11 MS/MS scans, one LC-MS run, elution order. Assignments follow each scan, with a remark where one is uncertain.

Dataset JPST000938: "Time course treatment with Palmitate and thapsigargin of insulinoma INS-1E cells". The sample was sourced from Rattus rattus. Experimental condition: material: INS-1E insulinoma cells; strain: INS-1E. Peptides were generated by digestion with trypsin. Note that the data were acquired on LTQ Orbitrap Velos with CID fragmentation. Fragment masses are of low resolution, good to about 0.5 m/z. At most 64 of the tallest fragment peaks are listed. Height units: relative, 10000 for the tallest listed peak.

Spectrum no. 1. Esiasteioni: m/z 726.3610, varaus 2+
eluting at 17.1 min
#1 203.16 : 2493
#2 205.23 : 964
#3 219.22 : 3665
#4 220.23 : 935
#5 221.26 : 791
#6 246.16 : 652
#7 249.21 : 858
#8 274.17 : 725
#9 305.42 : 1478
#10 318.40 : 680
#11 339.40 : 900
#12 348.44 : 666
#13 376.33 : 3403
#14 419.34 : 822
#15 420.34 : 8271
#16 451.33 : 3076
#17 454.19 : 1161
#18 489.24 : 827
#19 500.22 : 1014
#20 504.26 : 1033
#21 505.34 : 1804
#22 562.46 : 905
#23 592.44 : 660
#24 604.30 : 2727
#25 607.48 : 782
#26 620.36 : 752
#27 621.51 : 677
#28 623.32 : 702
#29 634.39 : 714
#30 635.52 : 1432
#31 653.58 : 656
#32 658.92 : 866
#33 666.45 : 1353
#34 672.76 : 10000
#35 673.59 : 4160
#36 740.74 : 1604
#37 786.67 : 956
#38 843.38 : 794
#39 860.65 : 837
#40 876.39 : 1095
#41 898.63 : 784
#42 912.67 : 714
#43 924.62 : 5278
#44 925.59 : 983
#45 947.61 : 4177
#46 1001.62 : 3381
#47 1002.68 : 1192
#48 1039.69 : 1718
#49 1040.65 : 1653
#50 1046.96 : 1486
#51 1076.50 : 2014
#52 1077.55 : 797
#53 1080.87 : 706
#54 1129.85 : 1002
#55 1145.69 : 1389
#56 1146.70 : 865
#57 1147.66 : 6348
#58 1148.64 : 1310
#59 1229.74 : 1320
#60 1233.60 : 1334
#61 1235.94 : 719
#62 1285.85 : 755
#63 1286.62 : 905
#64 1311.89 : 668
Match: [+304.2054]-AESPEEVAC[+57.0215]R
Reliability: 0.90
Elemental formula: C52[13C]7H98N17[15N]O22S | Precursor mass error: +3.1 ppm | Order not fixed by the main ion series: E2-S3, P4-E5, E6-R10
Annotated peaks: 348.44 = a1, 376.33 = b1, 505.34 = y4 or b2, 592.44 = b3, 634.39 = y5, 843.38 = y7-NH3, 947.61 = y8 or b6, 1076.50 = y9, 1077.55 = y9 M+1

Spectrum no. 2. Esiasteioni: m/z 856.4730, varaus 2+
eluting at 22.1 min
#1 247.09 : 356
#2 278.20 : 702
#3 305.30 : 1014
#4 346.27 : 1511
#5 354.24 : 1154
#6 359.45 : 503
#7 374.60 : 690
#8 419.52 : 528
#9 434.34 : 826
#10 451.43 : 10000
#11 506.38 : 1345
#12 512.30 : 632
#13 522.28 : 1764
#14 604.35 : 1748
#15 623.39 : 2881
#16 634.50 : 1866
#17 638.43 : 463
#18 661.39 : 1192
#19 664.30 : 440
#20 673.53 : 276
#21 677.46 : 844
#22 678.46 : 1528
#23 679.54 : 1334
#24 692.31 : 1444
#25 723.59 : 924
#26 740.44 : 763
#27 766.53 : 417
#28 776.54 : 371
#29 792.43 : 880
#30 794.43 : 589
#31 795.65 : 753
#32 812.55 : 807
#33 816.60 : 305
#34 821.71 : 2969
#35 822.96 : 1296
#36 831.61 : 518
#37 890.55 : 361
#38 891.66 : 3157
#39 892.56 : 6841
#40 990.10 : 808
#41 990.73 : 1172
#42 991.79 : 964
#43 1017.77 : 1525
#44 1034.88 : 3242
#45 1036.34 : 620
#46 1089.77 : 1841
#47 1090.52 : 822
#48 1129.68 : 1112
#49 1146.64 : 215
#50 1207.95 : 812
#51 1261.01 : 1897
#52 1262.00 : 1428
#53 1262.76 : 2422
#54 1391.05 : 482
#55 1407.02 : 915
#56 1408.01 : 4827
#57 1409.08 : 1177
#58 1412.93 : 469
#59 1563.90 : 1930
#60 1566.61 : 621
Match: [+304.2054]-SNGDNVVVGDK[+304.2054]
Reliability: 0.99
Elemental formula: C58[13C]14H122N20[15N]2O25 | Precursor mass error: -2.8 ppm | Order not fixed by the main ion series: S1-N2, G3-D4
Annotated peaks: 434.34 = y1-NH3, 451.43 = y1, 506.38 = b2, 623.39 = y3, 661.39 = b4-NH3, 678.46 = b4, 792.43 = b5, 821.71 = y5, 891.66 = b6, 990.73 = b7, 1017.77 = y7-NH3, 1034.88 = y7, 1089.77 = b8, 1129.68 = b9-NH3, 1146.64 = b9

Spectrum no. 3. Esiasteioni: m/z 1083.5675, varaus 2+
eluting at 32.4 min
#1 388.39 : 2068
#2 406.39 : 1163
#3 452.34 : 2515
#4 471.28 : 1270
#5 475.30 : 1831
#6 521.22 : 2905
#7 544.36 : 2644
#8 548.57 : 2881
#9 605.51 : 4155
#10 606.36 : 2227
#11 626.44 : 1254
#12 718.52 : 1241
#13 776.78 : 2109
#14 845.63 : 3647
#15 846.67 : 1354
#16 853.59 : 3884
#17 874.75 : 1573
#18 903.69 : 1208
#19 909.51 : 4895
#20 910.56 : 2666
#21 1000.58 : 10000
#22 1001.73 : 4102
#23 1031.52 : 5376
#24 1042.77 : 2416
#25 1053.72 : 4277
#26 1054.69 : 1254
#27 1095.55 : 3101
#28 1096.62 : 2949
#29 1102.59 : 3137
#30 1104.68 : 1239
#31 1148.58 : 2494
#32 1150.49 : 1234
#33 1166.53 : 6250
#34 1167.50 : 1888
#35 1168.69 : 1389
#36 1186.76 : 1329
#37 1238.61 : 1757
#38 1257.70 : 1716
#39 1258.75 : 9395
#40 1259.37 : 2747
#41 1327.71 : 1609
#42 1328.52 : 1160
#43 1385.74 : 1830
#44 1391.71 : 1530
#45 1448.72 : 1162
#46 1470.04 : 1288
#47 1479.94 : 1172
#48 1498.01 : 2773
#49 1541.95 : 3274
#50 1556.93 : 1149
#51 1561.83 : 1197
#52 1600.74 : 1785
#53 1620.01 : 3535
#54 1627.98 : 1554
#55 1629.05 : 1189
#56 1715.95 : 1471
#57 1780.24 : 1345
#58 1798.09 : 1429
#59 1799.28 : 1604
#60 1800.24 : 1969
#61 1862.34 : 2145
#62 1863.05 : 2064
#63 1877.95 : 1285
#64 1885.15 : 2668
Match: [+304.2054]-M[+15.9949]SSPADADAPGAGLGPK[+304.2054]
Reliability: 0.99
Elemental formula: C78[13C]14H152N24[15N]2O31S | Precursor mass error: -2.0 ppm | Order not fixed by the main ion series: P4-D6, G11-A12
Annotated peaks: 452.34 = b1, 548.57 = y2, 605.51 = y3, 626.44 = b3, 718.52 = y4, 903.69 = y7, 909.51 = b6, 910.56 = b6 M+1, 1000.58 = y8, 1001.73 = y8 M+1, 1095.55 = b8, 1148.58 = b9-H2O, 1166.53 = b9, 1167.50 = b9 M+1, 1186.76 = y10, 1257.70 = y11, 1391.71 = b12, 1448.72 = b13, 1561.83 = b14, 1600.74 = b15-H2O, 1627.98 = y15, 1629.05 = y15 M+1, 1715.95 = b16

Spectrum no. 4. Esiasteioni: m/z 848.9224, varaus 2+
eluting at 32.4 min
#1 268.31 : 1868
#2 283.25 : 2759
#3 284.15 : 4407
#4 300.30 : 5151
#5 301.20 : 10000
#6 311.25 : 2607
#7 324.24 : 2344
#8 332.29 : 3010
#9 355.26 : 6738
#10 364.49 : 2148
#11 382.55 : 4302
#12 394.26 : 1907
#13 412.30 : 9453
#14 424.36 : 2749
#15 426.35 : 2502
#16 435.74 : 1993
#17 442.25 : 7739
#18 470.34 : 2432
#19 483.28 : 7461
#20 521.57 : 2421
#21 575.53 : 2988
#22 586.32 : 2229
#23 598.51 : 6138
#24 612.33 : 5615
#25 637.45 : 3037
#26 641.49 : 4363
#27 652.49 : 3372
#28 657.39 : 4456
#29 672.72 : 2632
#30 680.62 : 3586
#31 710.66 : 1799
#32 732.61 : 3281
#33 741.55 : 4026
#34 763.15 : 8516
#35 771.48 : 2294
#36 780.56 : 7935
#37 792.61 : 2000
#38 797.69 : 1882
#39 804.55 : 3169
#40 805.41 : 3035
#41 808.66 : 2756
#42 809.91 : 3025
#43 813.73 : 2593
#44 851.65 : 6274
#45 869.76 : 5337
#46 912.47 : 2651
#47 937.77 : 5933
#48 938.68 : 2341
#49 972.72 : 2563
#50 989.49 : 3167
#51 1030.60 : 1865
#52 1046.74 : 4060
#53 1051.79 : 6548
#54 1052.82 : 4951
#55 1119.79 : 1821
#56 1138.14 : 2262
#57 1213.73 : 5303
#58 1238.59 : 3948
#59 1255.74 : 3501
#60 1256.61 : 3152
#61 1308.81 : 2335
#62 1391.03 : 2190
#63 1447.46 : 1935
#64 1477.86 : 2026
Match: unidentified

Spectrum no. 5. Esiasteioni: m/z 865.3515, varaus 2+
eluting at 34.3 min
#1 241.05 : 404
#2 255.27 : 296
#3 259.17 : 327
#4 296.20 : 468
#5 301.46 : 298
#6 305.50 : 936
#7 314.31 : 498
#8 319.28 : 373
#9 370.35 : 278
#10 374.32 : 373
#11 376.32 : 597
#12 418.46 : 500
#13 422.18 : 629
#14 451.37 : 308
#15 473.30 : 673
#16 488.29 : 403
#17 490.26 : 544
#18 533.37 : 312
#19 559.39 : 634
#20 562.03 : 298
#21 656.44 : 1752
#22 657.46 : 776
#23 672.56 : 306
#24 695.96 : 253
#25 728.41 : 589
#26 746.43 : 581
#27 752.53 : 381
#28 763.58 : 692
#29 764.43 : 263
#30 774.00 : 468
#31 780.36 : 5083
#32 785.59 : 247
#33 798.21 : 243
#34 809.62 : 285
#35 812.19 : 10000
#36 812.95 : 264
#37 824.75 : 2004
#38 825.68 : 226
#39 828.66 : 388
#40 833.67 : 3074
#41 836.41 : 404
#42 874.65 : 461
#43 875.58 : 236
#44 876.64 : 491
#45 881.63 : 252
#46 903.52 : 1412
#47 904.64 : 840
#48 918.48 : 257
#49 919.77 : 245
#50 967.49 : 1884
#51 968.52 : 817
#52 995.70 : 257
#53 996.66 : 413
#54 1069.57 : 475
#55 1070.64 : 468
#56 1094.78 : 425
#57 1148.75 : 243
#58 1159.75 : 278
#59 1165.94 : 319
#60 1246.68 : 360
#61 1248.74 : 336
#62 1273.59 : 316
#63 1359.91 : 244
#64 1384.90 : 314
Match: not identified

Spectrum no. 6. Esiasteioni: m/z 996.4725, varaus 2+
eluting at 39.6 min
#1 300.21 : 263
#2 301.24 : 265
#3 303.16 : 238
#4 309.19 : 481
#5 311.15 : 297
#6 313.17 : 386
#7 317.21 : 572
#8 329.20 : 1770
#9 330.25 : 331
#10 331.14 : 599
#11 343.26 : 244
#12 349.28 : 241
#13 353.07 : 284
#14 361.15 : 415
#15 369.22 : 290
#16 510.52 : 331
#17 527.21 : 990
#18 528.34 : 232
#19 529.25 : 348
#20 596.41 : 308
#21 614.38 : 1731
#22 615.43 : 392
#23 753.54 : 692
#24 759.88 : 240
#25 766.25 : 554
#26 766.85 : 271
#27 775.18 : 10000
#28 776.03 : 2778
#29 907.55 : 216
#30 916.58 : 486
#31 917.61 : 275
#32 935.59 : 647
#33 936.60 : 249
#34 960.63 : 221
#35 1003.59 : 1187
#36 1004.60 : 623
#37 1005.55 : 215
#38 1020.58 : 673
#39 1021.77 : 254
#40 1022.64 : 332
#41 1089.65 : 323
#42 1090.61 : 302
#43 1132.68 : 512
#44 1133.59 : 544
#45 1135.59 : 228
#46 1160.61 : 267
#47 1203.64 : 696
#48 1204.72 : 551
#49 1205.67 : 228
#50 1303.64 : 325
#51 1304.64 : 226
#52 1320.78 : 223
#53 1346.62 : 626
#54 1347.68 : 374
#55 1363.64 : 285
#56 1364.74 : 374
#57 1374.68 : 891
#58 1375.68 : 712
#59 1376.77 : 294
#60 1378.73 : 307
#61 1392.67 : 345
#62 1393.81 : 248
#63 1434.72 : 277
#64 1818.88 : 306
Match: [+42.0106]-AASGDPAC[+57.0215]AESYRSPLAAR
Reliability: 0.90
Elemental formula: C82H130N26O30S | Precursor mass error: +6.9 ppm | Order not fixed by the main ion series: A1-G4, P6-E10, S11-R13, P15-L16, A17-R19
Annotated peaks: 300.21 = y3-NH3, 301.24 = a4, 311.15 = b4-H2O, 317.21 = y3, 329.20 = b4, 527.21 = y5, 528.34 = y5 M+1, 596.41 = y6-H2O, 614.38 = y6, 615.43 = y6 M+1, 753.54 = y7-NH3, 775.18 = y14(2+), 916.58 = y8-NH3, 917.61 = y8-NH3 M+1, 1003.59 = y9-NH3, 1004.60 = y9-NH3 M+1, 1020.58 = y9, 1021.77 = y9 M+1, 1132.68 = y10-NH3, 1203.64 = y11-NH3, 1204.72 = y11-NH3 M+1, 1363.64 = y12-NH3, 1378.73 = b13, 1434.72 = y13-NH3

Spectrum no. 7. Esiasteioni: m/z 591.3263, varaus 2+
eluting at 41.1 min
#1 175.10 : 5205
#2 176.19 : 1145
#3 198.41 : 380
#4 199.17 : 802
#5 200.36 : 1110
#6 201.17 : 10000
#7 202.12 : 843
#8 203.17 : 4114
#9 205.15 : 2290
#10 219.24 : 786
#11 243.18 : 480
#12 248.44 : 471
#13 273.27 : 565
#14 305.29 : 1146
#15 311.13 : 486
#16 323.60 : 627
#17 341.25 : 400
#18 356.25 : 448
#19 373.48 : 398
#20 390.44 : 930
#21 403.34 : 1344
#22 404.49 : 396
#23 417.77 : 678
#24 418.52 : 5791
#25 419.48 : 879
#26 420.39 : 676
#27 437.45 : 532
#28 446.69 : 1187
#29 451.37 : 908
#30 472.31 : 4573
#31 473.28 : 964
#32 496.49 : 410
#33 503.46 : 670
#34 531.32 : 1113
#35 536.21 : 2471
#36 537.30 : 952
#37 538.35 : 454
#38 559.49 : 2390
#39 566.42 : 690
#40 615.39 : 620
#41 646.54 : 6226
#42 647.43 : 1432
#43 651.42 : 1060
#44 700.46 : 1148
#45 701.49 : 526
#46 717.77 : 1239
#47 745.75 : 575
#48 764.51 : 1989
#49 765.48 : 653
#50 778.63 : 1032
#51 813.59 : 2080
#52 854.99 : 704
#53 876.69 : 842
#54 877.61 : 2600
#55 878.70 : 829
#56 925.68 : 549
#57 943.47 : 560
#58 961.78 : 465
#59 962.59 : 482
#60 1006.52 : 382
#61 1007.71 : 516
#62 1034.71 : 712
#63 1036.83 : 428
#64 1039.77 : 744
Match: [+304.2054]-LLDVM[+15.9949]DR
Reliability: 0.70
Other contenders: other (0.30)
Annotated peaks: 175.10 = y1, 273.27 = y2-NH3, 390.44 = a1, 418.52 = b1, 419.48 = b1 M+1, 437.45 = y3, 503.46 = a2, 531.32 = b2, 536.21 = y4, 537.30 = y4 M+1, 646.54 = b3, 647.43 = b3 M+1, 651.42 = y5, 745.75 = b4, 764.51 = y6, 765.48 = y6 M+1, 1007.71 = b6

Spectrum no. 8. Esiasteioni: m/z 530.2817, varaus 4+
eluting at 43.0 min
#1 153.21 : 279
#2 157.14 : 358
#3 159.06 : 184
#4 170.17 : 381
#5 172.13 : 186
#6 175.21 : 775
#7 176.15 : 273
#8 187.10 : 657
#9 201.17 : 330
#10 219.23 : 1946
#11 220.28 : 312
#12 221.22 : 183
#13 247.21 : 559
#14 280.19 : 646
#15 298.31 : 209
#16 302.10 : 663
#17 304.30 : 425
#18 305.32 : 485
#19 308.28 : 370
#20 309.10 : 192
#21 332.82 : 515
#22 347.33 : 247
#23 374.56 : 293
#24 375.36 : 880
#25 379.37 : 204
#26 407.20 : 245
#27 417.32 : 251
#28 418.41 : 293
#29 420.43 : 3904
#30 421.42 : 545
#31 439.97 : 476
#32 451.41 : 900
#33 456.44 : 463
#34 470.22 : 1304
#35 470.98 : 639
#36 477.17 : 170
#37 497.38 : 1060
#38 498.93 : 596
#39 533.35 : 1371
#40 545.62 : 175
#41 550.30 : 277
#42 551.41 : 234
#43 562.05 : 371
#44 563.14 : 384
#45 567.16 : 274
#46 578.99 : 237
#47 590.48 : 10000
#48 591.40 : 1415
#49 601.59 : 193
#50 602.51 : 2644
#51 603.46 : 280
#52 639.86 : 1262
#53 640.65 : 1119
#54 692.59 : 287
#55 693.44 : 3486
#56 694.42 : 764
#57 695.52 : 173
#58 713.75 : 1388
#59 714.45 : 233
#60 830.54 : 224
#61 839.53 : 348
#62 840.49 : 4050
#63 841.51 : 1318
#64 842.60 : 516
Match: [+304.2054]-DLC[+57.0215]FVGEDVDGK[+304.2054]R
Reliability: 0.99
Elemental formula: C77[13C]14H148N24[15N]2O29S | Precursor mass error: -2.8 ppm | Order not fixed by the main ion series: D8-K12
Annotated peaks: 157.14 = y1-H2O, 175.21 = y1, 375.36 = y7(3+), 420.43 = b1, 421.42 = b1 M+1, 497.38 = y6(2+), 498.93 = b6(2+), 533.35 = b2, 562.05 = y7(2+), 590.48 = y8(2+), 639.86 = y9(2+), 693.44 = b3, 694.42 = b3 M+1, 713.75 = y10(2+), 840.49 = b4, 841.51 = b4 M+1

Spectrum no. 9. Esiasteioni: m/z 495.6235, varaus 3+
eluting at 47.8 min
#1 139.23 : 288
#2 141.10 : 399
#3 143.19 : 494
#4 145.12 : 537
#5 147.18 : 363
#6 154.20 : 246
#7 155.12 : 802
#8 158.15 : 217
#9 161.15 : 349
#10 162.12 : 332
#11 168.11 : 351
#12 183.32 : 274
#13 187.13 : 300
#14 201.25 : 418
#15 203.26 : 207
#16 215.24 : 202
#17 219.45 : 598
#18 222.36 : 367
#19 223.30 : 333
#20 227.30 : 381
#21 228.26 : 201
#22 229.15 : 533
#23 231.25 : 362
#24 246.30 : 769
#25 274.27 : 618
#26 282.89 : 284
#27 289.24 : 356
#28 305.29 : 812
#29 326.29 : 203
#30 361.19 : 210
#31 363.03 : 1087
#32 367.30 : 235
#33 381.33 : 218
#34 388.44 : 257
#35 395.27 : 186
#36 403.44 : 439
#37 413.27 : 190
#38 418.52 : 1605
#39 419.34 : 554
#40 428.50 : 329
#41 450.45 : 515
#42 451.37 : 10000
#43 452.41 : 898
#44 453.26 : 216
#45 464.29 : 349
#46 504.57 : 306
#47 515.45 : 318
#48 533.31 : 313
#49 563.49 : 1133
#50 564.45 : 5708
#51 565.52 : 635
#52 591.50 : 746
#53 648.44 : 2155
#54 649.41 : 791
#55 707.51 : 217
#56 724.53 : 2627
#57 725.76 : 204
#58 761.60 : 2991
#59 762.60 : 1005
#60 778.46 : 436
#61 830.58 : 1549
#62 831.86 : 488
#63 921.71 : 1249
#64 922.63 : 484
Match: [+304.2054]-LDDIC[+57.0215]LK[+304.2054]
Reliability: 0.95
Elemental formula: C51[13C]14H113N15[15N]2O19S | Precursor mass error: -2.9 ppm | Order not fixed by the main ion series: none
Annotated peaks: 363.03 = y3(2+), 381.33 = b4(2+), 418.52 = b1, 451.37 = y1, 452.41 = y1 M+1, 515.45 = b2-H2O, 533.31 = b2, 564.45 = y2, 565.52 = y2 M+1, 648.44 = b3, 649.41 = b3 M+1, 707.51 = y3-NH3, 724.53 = y3, 761.60 = b4, 762.60 = b4 M+1, 921.71 = b5, 922.63 = b5 M+1

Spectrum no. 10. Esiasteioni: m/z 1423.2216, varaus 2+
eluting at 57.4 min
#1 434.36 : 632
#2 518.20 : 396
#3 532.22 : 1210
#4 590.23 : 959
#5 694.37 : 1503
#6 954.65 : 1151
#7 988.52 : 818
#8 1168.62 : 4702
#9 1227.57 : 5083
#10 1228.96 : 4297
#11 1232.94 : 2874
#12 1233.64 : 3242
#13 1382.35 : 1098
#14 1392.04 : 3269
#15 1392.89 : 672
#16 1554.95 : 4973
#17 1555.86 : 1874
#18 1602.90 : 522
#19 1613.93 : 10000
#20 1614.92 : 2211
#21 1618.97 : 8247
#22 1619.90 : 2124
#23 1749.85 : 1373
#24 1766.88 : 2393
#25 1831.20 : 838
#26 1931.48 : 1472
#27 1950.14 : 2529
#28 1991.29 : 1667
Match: [+304.2054]-ERQPTVPDSLADYITAAYVEM[+15.9949]R
Reliability: 0.90
Elemental formula: C117[13C]7H197N32[15N]O41S | Precursor mass error: +0.6 ppm | Order not fixed by the main ion series: E1-R2, Q3-V6, P7-D8, S9-D12, Y13-T15, A16-R22
Annotated peaks: 590.23 = b2, 1227.57 = b8, 1232.94 = y10, 1613.93 = b12, 1614.92 = b12 M+1, 1618.97 = y14, 1619.90 = y14 M+1, 1831.20 = y16, 1991.29 = b15

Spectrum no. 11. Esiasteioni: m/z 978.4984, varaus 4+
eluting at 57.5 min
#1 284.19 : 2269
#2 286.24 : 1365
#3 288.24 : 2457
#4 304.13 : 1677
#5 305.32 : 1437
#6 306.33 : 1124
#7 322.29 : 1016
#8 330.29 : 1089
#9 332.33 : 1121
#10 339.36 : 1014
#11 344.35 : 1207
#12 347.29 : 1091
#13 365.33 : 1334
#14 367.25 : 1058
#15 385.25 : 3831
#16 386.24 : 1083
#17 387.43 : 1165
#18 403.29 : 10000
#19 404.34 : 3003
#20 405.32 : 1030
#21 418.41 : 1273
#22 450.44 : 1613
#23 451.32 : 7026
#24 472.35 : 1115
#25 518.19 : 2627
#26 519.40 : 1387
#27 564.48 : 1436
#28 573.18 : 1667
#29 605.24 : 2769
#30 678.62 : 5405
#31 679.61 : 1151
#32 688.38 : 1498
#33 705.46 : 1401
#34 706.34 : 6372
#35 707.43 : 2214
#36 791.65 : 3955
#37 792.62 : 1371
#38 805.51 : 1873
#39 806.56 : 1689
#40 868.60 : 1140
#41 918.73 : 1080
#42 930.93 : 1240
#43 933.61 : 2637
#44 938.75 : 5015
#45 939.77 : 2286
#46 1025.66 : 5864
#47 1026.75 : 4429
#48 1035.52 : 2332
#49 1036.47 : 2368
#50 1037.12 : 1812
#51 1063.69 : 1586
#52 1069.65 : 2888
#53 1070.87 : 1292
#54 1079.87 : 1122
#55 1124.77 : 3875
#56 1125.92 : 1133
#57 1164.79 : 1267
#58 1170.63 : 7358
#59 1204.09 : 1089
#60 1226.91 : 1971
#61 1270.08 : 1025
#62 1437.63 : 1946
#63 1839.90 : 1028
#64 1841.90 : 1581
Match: [+304.2054]-VIQATTHFLQK[+304.2054]PVPGFEEC[+57.0215]EDAVTSDPATD
Reliability: 0.90
Elemental formula: C158[13C]14H268N42[15N]2O57S | Precursor mass error: +2.3 ppm | Order not fixed by the main ion series: V1-T6, H7-K11, P12-V13, P14-A22, P27-D30
Annotated peaks: 288.24 = y3-H2O, 385.25 = y4-H2O, 386.24 = y4-H2O M+1, 403.29 = y4, 518.19 = y5, 605.24 = y6, 688.38 = y7-H2O or a4, 706.34 = y7, 707.43 = y7 M+1, 805.51 = y8, 918.73 = b6, 938.75 = b11(2+), 1036.47 = b22(3+) or b13(2+), 1069.65 = b23(3+), 1170.63 = b26(3+), 1839.90 = y17